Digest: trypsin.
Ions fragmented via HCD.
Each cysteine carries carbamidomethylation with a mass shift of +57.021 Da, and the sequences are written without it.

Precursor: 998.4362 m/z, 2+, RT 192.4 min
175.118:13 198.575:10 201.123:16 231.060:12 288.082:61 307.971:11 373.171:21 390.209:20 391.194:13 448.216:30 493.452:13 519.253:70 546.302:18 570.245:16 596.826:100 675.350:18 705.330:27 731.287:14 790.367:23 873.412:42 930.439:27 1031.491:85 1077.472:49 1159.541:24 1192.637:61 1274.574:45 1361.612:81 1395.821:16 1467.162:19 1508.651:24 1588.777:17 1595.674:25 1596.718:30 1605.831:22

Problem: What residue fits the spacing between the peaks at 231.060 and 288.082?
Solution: The residue mass of glycine (G) is 57.021, which matches the gap of 57.022.

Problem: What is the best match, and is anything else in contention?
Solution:
1) DDGISFSN(deam)QTGPAWAGSER (0.90)
2) DDGISFSNQ(deam)TGPAWAGSER (0.05)
Same sequence; the site is what is uncertain.

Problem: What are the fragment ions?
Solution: y_1 = 175.118; int. IS = 201.123; b_2 = 231.060; b_3 = 288.082; int. DGIS = 373.171; y_3 = 391.194; y_4 = 448.216; y_5 = 519.253; y_6 = 705.330; y_8 = 873.412; y_9 = 930.439; y_10 = 1031.491; y_11 = 1159.541; y_12 = 1274.574; y_13 = 1361.612; y_14 = 1508.651